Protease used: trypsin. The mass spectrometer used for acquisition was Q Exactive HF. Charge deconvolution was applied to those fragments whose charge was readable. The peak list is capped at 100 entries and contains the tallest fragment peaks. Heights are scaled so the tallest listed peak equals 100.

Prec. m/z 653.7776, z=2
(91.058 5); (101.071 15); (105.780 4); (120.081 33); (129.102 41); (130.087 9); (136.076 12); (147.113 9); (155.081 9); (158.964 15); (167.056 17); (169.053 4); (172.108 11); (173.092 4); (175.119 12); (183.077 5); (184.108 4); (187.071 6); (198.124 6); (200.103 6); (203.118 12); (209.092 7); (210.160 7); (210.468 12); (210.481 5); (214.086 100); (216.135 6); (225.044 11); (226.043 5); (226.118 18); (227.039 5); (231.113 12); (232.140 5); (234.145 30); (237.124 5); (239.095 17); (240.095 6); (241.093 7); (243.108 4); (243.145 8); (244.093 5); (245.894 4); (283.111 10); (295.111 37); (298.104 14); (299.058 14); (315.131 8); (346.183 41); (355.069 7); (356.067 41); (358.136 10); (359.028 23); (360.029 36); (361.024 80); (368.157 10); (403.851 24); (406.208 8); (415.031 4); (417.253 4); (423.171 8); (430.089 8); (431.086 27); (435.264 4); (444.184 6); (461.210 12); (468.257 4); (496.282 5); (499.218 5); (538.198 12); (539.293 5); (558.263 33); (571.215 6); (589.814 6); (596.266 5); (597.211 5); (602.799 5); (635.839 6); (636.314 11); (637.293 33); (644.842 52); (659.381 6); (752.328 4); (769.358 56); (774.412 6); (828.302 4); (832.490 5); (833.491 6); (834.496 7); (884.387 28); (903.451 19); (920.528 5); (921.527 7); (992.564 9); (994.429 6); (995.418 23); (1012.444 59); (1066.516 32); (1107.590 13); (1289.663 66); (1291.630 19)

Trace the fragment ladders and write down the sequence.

Taking the precursor at m/z 653.7776 with its charge of 2+, we get a neutral mass of 1305.541 Da.

y series (read from the C-terminus; start 19.018, water plus a proton):
y1 175.119: +156.101 = R
y2 232.140: +57.021 = G
y3 346.183: +114.043 = N
y4 461.210: +115.027 = D
y5 558.263: +97.053 = P
y7 769.358: +211.095 = a gap that could be N + P
y8 884.387: +115.029 = D
y9 1012.444: +128.057 = Q
End of the y ladder to MH+: 294.10 = a gap that could be F + M(+15.99), or M + Y

Stepping through the b ions from the N-terminus, beginning from a proton (1.007):
b2 295.111: +294.104 = a gap that could be F + M(+15.99), or M + Y
b3 423.171: +128.060 = Q
b4 538.198: +115.027 = D

Together the steps give [gap 294.104]QD[gap 211.095]PDNGR, with each open stretch written as its mass.

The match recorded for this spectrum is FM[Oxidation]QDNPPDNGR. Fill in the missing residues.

FM[Oxidation] accounts for the 294.104 gap (calc. 294.104).
NP accounts for the 211.095 gap (calc. 211.096).
Calculated mass 1305.541 Da; observed 1305.541 Da.

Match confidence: 0.99
Fragment ions:
1012.444	y9
769.358	y7
346.183	y3
295.111	b2
120.081	Imm-F
558.263	y5
884.387	y8
995.418	y9-NH3
101.071	Imm-Q
461.210	y4
231.113	b2-CH4SO
538.198	b4
175.119	y1
358.136	int(QDN)
423.171	b3
994.429	y9-H2O
444.184	y4-NH3
232.140	y2
752.328	y7-NH3